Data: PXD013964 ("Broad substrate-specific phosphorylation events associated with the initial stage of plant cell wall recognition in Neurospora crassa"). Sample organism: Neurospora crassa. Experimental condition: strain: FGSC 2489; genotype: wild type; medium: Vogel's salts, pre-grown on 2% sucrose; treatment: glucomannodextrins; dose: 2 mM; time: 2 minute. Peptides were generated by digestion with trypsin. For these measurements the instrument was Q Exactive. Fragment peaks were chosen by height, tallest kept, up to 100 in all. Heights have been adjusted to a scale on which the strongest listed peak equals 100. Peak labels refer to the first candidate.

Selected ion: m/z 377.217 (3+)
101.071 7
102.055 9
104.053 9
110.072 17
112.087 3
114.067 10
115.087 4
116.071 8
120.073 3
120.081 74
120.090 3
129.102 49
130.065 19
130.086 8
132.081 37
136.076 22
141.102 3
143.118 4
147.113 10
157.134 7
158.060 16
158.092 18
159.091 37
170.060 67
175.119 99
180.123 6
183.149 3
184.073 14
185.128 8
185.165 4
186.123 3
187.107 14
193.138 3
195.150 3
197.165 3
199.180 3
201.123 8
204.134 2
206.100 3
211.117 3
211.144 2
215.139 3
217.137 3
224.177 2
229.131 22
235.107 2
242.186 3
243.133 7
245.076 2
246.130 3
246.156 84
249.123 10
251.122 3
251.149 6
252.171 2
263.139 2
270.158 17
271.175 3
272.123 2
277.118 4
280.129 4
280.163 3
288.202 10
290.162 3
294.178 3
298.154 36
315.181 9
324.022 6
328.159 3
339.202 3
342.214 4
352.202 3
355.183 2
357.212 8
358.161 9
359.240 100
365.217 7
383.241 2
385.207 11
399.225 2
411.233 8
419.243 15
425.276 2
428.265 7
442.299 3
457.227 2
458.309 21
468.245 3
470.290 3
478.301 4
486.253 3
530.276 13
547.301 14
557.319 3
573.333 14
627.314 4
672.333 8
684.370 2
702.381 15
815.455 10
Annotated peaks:
mz,ion
175.119,y1
246.156,y2
359.240,y3
180.123,y3++
458.309,y4
573.333,y5
702.381,y6
815.455,y7
315.181,b2
158.092,b2++
428.265,b3
672.333,b5
229.131,y2-NH3
342.214,y3-NH3
684.370,y6-H2O
399.225,y7-H2O++
298.154,b2-NH3
411.233,b3-NH3
328.159,b5-NH3++
157.134,int(IA-CO)
185.128,int(IA)
215.139,int(LE-CO)
242.186,int(KL)
243.133,int(LE)
245.076,int(ED)
358.161,int(LED)
457.227,int(LEDV)
486.253,int(KLED)
102.055,imm. E
112.087,imm. R-NH3
159.091,imm. W
Best candidate: WKLEDVIAR (0.99)
Mods: none | Elemental formula: C52H84N14O14 | Matched intensity: 47% | Bond coverage: 7 of 8 | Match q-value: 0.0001 | Source protein: Serine palmitoyltransferase 2 (NCU00447, Q7RXZ7) | Position in protein: 645-653 | Order not shown by the fragments: W1-K2